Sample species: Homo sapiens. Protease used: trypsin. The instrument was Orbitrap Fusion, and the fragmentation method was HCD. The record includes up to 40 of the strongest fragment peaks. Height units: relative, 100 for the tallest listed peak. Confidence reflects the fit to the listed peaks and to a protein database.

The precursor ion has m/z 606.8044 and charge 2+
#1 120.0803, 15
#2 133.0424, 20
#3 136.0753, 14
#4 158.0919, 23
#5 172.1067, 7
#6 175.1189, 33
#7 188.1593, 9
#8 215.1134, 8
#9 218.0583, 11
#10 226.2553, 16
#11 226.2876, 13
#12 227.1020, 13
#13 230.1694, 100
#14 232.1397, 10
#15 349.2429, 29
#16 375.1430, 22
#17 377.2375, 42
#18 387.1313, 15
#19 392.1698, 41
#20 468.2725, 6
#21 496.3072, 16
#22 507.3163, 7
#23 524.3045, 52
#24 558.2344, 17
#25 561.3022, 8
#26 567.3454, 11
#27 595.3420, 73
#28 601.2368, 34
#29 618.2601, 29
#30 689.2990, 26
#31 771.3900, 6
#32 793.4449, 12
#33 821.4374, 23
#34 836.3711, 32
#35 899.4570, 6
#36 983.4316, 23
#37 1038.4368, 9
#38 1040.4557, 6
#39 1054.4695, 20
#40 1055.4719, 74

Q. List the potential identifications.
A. [TMT6plex]-FFAPEC[Carbamidomethyl]GR
Posterior probability: 0.99

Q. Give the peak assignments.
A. 120.08 -> immonium F; 133.04 -> immonium C(cam); 158.09 -> y1-NH3; 175.12 -> y1; 215.11 -> y2-NH3; 218.06 -> int C[Carbamidomethyl]G; 227.10 -> int PE; 230.17 -> cleaved tag; 232.14 -> y2; 349.24 -> a1; 375.14 -> y3-NH3; 377.24 -> b1; 387.13 -> int PEC[Carbamidomethyl]; 392.17 -> y3; 496.31 -> a2; 524.30 -> b2; 567.35 -> a3; 595.34 -> b3; 601.24 -> y5-NH3; 618.26 -> y5; 689.30 -> y6; 793.44 -> a5; 821.44 -> b5; 836.37 -> y7

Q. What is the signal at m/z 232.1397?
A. Assignment for m/z 232.1397: y2, i.e. the last 2 residues (GR), charge 1+.

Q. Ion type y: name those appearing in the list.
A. y1, y2, y3, y5, y6 and y7.